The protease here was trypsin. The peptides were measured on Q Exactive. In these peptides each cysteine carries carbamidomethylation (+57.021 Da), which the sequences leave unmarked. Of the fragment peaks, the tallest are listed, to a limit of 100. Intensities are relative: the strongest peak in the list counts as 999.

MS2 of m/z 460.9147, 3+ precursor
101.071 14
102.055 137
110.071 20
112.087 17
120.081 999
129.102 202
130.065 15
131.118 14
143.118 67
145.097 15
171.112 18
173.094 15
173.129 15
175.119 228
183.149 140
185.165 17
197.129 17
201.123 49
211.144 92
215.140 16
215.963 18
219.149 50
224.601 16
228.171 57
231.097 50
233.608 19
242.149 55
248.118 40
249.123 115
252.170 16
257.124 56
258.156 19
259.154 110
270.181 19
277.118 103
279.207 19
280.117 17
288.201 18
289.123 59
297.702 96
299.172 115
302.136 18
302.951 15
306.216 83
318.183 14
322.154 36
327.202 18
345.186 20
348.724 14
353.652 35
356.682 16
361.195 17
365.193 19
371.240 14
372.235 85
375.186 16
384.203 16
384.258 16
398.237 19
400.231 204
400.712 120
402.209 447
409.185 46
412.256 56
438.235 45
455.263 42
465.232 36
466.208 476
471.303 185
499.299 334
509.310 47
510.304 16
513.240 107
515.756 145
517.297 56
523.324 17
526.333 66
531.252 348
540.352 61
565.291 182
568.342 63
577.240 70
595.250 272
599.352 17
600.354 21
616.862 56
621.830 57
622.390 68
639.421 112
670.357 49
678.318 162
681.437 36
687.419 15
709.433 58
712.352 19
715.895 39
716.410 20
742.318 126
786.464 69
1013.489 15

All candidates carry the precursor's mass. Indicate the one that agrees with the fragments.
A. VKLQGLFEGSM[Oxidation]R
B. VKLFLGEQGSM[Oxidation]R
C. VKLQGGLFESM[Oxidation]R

A
In terms of matched b and y ions, the counts are 10 for A, 6 for B and 6 for C.

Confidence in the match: almost certain, 99%
Assignments:
101.071: Imm-Q
102.055: Imm-E
112.087: Imm-R-NH3
120.081: Imm-F
175.119: y(1)
211.144: b(2)-NH3
224.601: y(4)-H2O 2+
228.171: b(2)
233.608: y(4) 2+
258.156: y(2)-CH4SO
289.123: y(5)-H2O 2+
299.172: internal-LQG
318.183: internal-GLF
322.154: y(2)
345.186: y(3)-CH4SO
402.209: y(4)-CH4SO
409.185: y(3)
412.256: internal-LQGL
466.208: y(4)
509.310: b(5)-NH3
526.333: b(5)
531.252: y(5)-CH4SO
577.240: y(5)-H2O
595.250: y(5)
622.390: b(6)-NH3
639.421: b(6)
678.318: y(6)-CH4SO
742.318: y(6)